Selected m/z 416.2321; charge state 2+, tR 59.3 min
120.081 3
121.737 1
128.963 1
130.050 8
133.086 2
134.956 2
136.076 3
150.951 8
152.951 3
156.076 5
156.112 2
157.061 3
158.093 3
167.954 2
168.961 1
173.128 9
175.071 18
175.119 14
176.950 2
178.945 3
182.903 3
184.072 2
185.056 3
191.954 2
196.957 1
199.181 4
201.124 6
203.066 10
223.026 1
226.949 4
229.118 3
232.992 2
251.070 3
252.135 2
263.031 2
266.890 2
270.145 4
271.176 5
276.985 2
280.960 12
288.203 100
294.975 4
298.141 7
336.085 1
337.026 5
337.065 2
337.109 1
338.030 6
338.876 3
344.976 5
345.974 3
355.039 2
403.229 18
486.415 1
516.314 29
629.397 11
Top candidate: DSILDIR (secure, 99%)
Modified residues: none
Chemical formula: C35H62N10O13
Monoisotopic mass: 830.4498 Da
Error: -0.2 ppm
Share of listed intensity explained: 65%
Backbone bonds with an ion: 5 of 6
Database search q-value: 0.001
Protein: Dynein-1, subspecies f (PTSG_10214, F2UQM7)
Precursor neutral mass: 830.450 Da
Assigned peaks:
120.081 3 n/a
121.737 1 n/a
128.963 1 n/a
130.050 8 n/a
133.086 2 n/a
134.956 2 n/a
136.076 3 n/a
150.951 8 n/a
152.951 3 n/a
156.076 5 n/a
156.112 2 n/a
157.061 3 n/a
158.093 3 y1-NH3
167.954 2 n/a
168.961 1 n/a
173.128 9 SI-CO internal
175.071 18 a2
175.119 14 y1
176.950 2 n/a
178.945 3 n/a
182.903 3 n/a
184.072 2 n/a
185.056 3 b2-H2O
191.954 2 n/a
196.957 1 n/a
199.181 4 n/a
201.124 6 SI internal
203.066 10 b2
223.026 1 n/a
226.949 4 n/a
229.118 3 LD internal
232.992 2 n/a
251.070 3 n/a
252.135 2 n/a
263.031 2 n/a
266.890 2 n/a
270.145 4 n/a
271.176 5 y2-NH3
276.985 2 n/a
280.960 12 n/a
288.203 100 y2
294.975 4 n/a
298.141 7 b3-H2O
336.085 1 n/a
337.026 5 n/a
337.065 2 n/a
337.109 1 n/a
338.030 6 n/a
338.876 3 n/a
344.976 5 n/a
345.974 3 n/a
355.039 2 n/a
403.229 18 y3
486.415 1 n/a
516.314 29 y4
629.397 11 y5

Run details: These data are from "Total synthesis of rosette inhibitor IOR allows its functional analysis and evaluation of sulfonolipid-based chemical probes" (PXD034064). Peptides were generated by digestion with trypsin.